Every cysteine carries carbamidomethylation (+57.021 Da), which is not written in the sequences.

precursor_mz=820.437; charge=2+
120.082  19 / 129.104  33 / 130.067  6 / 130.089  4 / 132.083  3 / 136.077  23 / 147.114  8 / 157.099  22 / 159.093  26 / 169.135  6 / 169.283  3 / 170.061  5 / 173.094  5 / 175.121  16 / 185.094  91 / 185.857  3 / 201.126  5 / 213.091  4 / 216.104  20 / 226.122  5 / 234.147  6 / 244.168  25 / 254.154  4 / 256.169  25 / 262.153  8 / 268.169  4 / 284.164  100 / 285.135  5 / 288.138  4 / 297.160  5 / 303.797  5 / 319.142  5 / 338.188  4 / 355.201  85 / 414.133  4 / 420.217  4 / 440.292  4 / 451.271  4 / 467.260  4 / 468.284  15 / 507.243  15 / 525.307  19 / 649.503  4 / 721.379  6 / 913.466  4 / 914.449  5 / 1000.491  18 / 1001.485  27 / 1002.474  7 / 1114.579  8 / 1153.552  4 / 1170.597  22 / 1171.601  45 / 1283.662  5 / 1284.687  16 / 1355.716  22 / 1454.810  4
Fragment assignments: none made
Likeliest peptide: not identified
Observed mass: 1638.859 Da

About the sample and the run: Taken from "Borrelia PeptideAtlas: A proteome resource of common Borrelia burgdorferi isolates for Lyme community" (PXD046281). Sample: Borreliella burgdorferi. Conditions of this sample: strain: B31; time: stationary phase; method: Q Exactive.